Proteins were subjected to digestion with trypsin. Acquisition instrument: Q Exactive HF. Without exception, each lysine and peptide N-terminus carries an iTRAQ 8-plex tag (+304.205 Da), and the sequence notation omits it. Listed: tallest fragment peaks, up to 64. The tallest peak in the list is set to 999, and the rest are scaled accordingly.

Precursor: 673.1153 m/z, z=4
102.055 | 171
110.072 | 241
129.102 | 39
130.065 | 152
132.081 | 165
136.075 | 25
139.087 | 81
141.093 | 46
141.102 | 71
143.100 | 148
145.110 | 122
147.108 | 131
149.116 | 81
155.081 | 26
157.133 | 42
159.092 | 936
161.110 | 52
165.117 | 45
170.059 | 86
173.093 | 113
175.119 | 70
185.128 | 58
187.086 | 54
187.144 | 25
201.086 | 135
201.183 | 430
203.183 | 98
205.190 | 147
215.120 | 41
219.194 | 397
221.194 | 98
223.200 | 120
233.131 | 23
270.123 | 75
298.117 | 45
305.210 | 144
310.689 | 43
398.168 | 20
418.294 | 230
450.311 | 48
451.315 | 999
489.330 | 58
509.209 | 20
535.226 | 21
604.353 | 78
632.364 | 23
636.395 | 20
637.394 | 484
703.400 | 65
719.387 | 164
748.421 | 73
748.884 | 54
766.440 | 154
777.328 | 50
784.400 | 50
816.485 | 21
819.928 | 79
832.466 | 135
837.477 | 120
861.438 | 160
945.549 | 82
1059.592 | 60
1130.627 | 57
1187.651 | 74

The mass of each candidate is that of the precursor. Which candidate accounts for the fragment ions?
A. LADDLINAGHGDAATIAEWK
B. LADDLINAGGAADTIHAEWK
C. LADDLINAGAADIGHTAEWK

Option A: LADDLINAGHGDAATIAEWK.

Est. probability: 0.99
Fragment ions:
y1	451.315
Imm-W	159.092
y2	637.394
Imm-H	110.072
b1	418.294
Imm-E	102.055
b4	719.387
b15-H2O 2+	861.438
y3	766.440
whole tag	305.210
b5	832.466
internal AE	201.086
y4	837.477
internal AT	173.093
b6	945.549
b14 2+	819.928
b3	604.353
b9	1187.651
y3-H2O	748.421
b7	1059.592
b2	489.330
internal IA	185.128
b8	1130.627
b12 2+	748.884
b13 2+	784.400
y2-NH3 2+	310.689
internal IA-CO	157.133
internal AT-H2O	155.081